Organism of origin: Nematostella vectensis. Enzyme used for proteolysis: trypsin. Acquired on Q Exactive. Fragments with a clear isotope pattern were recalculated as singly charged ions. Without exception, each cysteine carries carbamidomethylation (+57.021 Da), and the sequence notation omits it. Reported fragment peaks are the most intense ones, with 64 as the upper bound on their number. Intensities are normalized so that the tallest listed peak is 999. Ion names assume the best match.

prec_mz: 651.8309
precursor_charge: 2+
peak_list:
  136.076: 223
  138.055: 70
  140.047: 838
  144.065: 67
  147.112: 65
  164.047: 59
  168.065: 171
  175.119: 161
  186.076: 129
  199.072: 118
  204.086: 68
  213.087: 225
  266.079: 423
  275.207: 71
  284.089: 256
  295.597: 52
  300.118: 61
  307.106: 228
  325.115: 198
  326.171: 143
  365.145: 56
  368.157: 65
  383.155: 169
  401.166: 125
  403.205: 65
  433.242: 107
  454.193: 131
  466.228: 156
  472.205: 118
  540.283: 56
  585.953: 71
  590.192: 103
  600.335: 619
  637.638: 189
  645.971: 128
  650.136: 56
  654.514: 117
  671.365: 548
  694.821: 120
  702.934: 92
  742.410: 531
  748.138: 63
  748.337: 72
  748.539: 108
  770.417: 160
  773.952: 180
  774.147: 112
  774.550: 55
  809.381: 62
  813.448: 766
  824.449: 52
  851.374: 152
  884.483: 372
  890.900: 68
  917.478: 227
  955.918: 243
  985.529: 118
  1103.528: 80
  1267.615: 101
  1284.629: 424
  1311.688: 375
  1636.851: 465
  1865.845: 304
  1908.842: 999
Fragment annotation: 147.112 is y1; 600.335 is y5; 671.365 is y6; 742.410 is y7; 813.448 is y8; 884.483 is y9; 985.529 is y10; 199.072 is b2-H2O; 300.118 is b3-H2O; 401.166 is b4-H2O; 472.205 is b5-H2O; 326.171 is int PVE
Putative peptide: ESTTAAAAPVEQK, almost certain, 99%
Theoretical neutral mass: 1301.6463 Da | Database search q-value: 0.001 | From protein: Polyadenylate-binding protein (NEMVEDRAFT_v1g230864, A7SSV8) | Protein positions: 572-584 | Protein's organism: Nematostella vectensis | Neutral mass: 1301.647 Da | Residues whose order the peaks leave open: E1-T3, P9-Q12